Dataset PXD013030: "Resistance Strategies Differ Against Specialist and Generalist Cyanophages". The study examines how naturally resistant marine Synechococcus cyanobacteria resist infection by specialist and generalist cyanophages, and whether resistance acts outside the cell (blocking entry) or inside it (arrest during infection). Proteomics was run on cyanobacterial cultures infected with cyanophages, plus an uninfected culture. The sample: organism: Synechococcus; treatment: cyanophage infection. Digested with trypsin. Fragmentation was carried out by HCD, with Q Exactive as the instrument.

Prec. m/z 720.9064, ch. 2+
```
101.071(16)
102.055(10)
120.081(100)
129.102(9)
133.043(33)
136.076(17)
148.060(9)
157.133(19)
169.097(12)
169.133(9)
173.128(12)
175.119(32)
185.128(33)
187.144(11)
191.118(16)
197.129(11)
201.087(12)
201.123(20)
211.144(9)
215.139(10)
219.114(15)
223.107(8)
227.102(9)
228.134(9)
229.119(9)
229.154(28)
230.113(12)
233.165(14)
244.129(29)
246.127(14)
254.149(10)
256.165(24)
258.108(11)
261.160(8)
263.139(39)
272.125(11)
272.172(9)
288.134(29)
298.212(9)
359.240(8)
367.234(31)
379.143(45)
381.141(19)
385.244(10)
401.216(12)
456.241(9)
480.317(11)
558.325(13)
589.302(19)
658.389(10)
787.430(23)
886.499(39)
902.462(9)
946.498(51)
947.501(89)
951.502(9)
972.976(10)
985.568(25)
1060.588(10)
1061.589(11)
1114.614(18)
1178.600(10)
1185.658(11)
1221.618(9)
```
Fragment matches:
y8	886.499
b2	185.128
y1	175.119
y9	985.568
b3	256.165
y7	787.430
a2	157.133
y10	1114.614
int AAE	272.125
y6	658.389
immonium E	102.055
b5	456.241
int LAL	298.212
y3	359.240
Best hit: ALAAEVVEDLALAR (prob. 99%)
Calculated mass: 1439.7984 Da
Matched intensity: 22%
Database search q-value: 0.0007
Observed mass: 1439.798 Da
Residues whose order the peaks leave open: A1-L2, D9-A11, L12-A13